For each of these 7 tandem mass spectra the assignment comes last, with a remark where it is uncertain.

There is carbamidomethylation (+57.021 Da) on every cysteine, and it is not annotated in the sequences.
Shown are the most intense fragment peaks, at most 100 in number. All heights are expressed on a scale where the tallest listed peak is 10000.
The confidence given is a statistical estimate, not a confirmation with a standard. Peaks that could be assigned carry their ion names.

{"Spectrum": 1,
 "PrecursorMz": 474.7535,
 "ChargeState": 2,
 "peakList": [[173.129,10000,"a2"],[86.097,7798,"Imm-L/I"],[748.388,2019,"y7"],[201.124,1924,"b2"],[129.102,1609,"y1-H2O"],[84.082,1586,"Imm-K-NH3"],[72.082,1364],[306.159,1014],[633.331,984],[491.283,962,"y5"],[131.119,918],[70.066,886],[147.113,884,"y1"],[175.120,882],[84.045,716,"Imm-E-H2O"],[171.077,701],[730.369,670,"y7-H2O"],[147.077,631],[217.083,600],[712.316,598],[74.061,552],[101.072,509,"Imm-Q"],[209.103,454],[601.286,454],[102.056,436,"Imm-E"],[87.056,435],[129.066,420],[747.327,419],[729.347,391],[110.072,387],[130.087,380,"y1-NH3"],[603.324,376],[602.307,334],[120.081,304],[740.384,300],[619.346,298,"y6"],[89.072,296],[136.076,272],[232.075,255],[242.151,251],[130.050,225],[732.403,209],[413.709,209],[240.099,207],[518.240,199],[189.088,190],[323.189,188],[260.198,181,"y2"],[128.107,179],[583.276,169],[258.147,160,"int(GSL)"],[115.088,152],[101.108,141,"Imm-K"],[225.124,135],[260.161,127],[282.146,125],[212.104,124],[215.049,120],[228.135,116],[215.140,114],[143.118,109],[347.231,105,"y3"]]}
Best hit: SLEQSGSLK
Probability: 0.90
Chemical formula: C39H69N11O16
Calculated mass: 947.4924 Da
Precursor neutral mass: 947.492 Da

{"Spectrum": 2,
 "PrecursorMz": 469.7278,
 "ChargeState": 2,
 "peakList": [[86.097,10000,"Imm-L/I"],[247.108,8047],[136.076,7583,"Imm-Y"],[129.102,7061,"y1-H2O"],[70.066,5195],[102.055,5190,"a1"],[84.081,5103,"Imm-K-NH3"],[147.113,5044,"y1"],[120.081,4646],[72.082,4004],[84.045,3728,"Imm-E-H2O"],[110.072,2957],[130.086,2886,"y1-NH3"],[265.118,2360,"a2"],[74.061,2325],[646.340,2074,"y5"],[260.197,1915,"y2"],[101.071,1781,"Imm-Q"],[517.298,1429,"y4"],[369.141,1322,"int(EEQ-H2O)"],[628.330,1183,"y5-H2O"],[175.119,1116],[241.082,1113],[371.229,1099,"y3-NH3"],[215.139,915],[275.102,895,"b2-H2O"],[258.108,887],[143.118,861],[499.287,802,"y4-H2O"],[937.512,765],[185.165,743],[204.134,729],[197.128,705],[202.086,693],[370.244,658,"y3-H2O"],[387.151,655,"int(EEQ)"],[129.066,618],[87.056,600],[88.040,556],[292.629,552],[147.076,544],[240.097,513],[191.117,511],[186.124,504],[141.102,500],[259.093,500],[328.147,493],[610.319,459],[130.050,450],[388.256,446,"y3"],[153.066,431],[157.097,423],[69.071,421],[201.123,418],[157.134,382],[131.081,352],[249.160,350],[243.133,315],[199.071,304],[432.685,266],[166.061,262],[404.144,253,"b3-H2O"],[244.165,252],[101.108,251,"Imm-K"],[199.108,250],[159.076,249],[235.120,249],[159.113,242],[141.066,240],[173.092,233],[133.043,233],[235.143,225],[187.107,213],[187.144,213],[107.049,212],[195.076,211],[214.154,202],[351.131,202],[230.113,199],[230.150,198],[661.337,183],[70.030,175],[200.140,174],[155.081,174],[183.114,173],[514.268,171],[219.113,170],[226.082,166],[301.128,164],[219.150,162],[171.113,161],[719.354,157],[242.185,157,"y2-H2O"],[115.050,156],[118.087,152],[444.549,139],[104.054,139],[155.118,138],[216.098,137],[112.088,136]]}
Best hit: EYEEQIK
Probability: 0.50
Alternative assignments: EYEEQLK (0.50)
Precursor neutral mass: 937.441 Da

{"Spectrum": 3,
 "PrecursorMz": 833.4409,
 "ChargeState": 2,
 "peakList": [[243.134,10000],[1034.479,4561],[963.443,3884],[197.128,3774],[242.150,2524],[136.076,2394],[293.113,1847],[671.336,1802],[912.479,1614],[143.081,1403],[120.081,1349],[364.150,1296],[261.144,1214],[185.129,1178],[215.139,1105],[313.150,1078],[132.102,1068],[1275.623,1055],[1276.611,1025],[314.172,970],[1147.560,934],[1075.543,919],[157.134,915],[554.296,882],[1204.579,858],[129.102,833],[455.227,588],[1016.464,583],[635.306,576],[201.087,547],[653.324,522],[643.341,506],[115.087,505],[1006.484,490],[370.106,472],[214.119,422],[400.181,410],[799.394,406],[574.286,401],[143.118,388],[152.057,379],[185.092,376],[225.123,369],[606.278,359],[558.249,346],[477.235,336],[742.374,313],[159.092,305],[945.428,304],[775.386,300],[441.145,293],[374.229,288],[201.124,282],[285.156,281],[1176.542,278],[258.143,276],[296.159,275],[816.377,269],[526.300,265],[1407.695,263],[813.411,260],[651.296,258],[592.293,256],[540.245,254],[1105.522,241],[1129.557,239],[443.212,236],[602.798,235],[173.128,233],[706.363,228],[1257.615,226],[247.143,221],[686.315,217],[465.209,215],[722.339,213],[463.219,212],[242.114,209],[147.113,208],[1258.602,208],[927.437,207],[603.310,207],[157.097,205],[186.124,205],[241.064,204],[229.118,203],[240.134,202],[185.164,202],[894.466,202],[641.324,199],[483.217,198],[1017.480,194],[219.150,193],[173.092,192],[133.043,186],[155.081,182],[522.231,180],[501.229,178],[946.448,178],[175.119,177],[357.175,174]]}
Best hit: unidentified
Precursor neutral mass: 1664.867 Da

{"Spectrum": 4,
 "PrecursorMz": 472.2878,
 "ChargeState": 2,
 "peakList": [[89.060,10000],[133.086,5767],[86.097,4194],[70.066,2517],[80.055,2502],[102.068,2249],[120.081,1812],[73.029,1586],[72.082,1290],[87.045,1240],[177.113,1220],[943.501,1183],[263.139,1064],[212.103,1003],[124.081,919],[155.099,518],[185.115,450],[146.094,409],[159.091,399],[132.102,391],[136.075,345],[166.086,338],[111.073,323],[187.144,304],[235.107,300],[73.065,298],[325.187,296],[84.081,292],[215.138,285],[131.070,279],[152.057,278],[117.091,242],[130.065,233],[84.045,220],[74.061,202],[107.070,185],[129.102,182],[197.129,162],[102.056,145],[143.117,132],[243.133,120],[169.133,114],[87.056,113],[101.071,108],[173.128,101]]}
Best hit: no reliable match
Precursor neutral mass: 942.561 Da

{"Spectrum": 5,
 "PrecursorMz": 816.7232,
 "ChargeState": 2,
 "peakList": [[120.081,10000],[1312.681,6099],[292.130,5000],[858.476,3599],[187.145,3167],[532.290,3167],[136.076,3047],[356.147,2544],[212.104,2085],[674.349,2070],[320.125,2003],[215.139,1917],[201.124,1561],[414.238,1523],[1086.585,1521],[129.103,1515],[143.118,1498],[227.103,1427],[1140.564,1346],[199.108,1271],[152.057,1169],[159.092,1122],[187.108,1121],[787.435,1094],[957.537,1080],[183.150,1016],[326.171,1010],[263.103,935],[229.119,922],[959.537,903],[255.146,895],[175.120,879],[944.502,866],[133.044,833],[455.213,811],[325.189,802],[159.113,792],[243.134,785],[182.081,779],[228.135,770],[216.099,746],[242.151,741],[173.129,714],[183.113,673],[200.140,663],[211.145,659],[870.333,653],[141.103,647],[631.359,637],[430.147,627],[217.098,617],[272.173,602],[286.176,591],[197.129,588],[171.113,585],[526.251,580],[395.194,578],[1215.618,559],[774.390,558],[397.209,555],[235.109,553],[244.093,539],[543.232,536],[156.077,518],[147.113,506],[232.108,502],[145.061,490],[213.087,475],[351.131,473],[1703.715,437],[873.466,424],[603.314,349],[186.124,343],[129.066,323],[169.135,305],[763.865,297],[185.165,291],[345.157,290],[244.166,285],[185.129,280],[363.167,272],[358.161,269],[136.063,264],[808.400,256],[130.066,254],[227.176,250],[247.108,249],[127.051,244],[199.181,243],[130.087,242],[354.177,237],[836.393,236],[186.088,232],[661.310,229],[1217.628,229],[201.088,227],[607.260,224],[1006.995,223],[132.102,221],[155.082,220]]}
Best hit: no reliable match
Precursor neutral mass: 1631.432 Da

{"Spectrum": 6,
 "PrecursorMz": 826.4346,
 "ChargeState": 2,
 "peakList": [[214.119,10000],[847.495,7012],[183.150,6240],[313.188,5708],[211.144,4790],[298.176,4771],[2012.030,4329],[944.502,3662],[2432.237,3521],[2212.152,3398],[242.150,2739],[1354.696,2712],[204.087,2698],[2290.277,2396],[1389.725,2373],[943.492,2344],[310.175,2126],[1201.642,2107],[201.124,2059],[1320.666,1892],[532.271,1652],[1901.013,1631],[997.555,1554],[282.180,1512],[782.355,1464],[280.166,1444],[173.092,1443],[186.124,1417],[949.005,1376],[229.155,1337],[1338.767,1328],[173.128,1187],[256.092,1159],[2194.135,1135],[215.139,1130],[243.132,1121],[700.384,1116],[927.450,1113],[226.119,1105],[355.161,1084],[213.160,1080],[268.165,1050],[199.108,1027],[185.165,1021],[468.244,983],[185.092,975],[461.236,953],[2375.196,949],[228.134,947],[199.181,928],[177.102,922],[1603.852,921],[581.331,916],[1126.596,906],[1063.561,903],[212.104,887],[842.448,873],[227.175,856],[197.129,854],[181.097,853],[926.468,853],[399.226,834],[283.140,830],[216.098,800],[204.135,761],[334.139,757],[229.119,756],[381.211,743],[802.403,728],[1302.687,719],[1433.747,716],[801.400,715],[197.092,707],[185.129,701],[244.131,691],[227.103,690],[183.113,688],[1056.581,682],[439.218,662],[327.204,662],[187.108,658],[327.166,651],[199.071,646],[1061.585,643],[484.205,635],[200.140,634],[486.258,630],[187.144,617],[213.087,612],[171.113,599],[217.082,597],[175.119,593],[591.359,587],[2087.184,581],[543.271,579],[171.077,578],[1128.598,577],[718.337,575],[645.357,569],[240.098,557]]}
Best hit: unassigned
Precursor neutral mass: 1650.855 Da

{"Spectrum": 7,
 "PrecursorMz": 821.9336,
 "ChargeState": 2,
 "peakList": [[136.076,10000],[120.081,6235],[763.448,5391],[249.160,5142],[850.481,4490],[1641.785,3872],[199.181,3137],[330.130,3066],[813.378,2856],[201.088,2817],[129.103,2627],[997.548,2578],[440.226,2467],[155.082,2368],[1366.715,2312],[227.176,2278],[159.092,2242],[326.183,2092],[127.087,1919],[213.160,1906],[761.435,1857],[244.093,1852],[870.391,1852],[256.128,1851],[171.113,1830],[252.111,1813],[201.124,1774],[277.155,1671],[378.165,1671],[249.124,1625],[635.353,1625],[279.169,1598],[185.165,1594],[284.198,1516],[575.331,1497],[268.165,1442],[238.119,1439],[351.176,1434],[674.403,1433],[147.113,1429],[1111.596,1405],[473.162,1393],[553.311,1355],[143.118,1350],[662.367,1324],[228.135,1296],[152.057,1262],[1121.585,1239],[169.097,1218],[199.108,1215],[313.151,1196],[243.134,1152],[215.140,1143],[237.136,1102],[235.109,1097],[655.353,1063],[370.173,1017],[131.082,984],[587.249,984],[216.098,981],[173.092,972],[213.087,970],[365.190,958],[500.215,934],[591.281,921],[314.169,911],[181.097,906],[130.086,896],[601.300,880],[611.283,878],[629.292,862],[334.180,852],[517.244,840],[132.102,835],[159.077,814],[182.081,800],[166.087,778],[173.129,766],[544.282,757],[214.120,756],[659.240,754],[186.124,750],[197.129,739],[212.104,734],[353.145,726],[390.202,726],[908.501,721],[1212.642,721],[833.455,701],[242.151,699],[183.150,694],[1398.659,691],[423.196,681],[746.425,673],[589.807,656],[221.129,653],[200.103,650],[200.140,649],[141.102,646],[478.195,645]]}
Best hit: no peptide assigned
Precursor neutral mass: 1641.853 Da

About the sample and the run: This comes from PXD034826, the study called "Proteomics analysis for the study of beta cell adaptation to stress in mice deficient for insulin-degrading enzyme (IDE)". Organism of origin: Mus musculus. The study asks how deficiency of insulin-degrading enzyme (IDE) affects protein homeostasis and the unfolded protein response in pancreatic beta cells. Islets from three IDE knockout and three wild-type non-obese diabetic (NOD) mice were compared by label-free proteomics, each sample injected three times. The proteins were cleaved with trypsin. Data were collected on timsTOF. Fragment m/z values are singly charged equivalents where a charge could be assigned, and as recorded otherwise.